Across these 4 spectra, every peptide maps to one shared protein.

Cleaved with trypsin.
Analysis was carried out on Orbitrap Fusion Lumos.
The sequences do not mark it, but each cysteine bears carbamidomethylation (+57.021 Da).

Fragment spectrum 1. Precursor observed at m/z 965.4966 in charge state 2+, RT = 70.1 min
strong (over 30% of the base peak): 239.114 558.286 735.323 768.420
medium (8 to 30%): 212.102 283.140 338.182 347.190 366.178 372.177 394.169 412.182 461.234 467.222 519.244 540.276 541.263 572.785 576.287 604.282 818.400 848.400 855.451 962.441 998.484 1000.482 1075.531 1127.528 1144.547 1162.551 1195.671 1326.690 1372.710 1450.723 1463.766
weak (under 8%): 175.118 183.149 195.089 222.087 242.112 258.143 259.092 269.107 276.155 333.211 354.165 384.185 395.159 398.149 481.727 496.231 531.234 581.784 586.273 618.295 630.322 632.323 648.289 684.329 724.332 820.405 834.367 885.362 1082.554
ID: THVEHMLNLSPLPNAEK
P(correct): 99%
Fragment annotation: int(PN) = 212.102, b2 = 239.114, y2-18 = 258.143, int(HM) = 269.107, y2 = 276.155, int(PNA) = 283.140, b3 = 338.182, y3 = 347.190, int(HVE) = 366.178, int(EHM) = 398.149, int(PNAE) = 412.182, y4 = 461.234, b4 = 467.222, b8^2 = 481.727, int(HMLN) = 496.231, y5-18 = 540.276, y5-17 = 541.263, y5 = 558.286, b10-18^2 = 572.785, a5 = 576.287, b10^2 = 581.784, b5-18 = 586.273, b5 = 604.282, b11^2 = 630.322, b6 = 735.323, y7 = 768.420, a7 = 820.405, b7 = 848.400, y8 = 855.451, b8 = 962.441, b9 = 1075.531, b10-18 = 1144.547, b10 = 1162.551, y11 = 1195.671, y12 = 1326.690, b12 = 1372.710, y13 = 1463.766

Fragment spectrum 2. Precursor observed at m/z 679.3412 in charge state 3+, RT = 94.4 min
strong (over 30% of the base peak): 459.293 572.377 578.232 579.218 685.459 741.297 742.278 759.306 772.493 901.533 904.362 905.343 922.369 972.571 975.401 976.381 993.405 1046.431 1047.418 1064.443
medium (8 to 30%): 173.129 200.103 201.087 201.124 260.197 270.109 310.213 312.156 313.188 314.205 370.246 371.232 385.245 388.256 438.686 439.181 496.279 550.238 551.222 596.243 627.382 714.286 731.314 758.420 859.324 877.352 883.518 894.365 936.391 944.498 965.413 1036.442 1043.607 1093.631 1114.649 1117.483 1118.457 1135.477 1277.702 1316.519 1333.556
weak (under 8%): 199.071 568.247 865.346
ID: QDNTHYYAAAESLLAQIK
P(correct): 99%
Fragment annotation: int(SL-28) = 173.129, int(AQ) = 200.103, int(AE) = 201.087, int(SL) = 201.124, y2 = 260.197, int(LAQ) = 313.188, int(SLL) = 314.205, y3-18 = 370.246, y3-17 = 371.232, int(SLLA) = 385.245, y3 = 388.256, y4 = 459.293, b10^2 = 568.247, y5 = 572.377, b5-18 = 578.232, b5-17 = 579.218, b5 = 596.243, y6 = 685.459, a6 = 731.314, b6-18 = 741.297, b6-17 = 742.278, b6 = 759.306, y7 = 772.493, y8-18 = 883.518, y8 = 901.533, b7-18 = 904.362, b7-17 = 905.343, b7 = 922.369, a8 = 965.413, y9 = 972.571, b8-18 = 975.401, b8-17 = 976.381, b8 = 993.405, a9 = 1036.442, y10 = 1043.607, b9-18 = 1046.431, b9-17 = 1047.418, b9 = 1064.443, y11 = 1114.649, b10-17 = 1118.457, b10 = 1135.477, y12 = 1277.702, b12-18 = 1333.556

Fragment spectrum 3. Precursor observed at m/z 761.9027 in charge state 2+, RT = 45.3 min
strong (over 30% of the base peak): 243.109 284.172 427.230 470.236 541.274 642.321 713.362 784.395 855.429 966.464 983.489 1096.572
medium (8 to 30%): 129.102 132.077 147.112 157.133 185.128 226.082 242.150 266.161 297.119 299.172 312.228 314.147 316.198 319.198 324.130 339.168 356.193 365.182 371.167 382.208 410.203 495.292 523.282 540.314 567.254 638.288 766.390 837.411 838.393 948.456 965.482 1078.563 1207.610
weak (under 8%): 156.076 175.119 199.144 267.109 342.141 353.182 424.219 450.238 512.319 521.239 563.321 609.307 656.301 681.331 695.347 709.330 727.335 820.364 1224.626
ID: LANQLQAAATAGEHK
P(correct): 99%
Fragment annotation: y1-18 = 129.102, y1 = 147.112, a2 = 157.133, b2 = 185.128, int(QL) = 242.150, int(NQ) = 243.109, y2-18 = 266.161, int(EH) = 267.109, y2 = 284.172, b3 = 299.172, int(ANQ) = 314.147, int(GEH) = 324.130, int(NQL) = 356.193, b4-17 = 410.203, b4 = 427.230, y4 = 470.236, a5 = 512.319, b5 = 540.314, y5 = 541.274, y6 = 642.321, y7-18 = 695.347, y7 = 713.362, y8-18 = 766.390, y8 = 784.395, y9 = 855.429, y10-18 = 965.482, y10-17 = 966.464, y10 = 983.489, y11-18 = 1078.563, y11 = 1096.572, y12-17 = 1207.610, y12 = 1224.626

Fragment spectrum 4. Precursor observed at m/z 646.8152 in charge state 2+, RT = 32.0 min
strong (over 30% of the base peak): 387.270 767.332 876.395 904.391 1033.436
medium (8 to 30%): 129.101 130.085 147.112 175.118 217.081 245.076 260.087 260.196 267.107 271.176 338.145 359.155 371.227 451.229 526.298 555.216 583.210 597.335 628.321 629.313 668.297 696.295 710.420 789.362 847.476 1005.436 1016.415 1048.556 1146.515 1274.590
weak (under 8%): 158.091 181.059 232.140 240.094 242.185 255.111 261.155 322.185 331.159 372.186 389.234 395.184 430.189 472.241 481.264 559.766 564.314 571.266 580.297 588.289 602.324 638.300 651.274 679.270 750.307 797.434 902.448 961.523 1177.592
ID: DESNHLAHEIK
P(correct): 99%
Fragment annotation: y1-18 = 129.101, y1-17 = 130.085, y1 = 147.112, a2 = 217.081, y2-18 = 242.185, b2 = 245.076, y2 = 260.196, int(HE) = 267.107, int(HLA) = 322.185, int(AHE) = 338.145, y3-18 = 371.227, y3 = 389.234, int(LAHE) = 451.229, y8^2 = 481.264, y4 = 526.298, a5 = 555.216, b5 = 583.210, y5 = 597.335, parent-17^2 = 638.300, a6 = 668.297, b6-17 = 679.270, b6 = 696.295, y6 = 710.420, b7-17 = 750.307, b7 = 767.332, y7 = 847.476, a8 = 876.395, b8 = 904.391, y8 = 961.523, a9 = 1005.436, b9-17 = 1016.415, b9 = 1033.436, y9 = 1048.556, b10 = 1146.515, y10 = 1177.592

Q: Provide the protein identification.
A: Uncharacterized protein (g.16568, A0A1B6FXV3, Cuerna arida).

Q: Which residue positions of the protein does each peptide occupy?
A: THVEHMLNLSPLPNAEK (42-58), DESNHLAHEIK (65-75), LANQLQAAATAGEHK (77-91), QDNTHYYAAAESLLAQIK (121-138).

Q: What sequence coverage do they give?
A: The peptides include 61 of the 222 residues of the protein (27%).